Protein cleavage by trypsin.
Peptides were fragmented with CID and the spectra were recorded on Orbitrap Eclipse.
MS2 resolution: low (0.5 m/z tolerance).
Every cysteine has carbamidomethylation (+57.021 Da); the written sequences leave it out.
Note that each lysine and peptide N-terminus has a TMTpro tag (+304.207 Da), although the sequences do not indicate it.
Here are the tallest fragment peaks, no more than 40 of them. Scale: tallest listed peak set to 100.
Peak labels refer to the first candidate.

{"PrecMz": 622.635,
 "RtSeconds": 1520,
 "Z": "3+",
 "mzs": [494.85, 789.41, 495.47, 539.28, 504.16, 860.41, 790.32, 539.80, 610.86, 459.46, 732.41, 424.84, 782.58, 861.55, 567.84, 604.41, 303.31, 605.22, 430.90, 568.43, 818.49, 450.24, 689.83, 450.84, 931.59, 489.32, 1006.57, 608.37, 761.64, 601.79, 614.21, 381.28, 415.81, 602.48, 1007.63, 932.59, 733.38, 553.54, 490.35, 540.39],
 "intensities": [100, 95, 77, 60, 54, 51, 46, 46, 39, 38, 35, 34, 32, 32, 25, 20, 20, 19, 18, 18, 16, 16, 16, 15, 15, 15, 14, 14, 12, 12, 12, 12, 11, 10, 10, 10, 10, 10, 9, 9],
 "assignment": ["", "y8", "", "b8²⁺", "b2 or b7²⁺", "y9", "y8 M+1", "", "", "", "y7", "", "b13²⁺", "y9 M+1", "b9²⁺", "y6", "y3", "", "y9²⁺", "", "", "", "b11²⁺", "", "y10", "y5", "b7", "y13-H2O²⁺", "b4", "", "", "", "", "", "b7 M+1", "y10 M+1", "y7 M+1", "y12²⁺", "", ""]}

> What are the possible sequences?
* QAEQSSAAGQDGEAGR | secure

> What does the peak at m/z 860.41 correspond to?
That peak, m/z 860.41, is y9: the last 9 residues (AGQDGEAGR), charge 1+.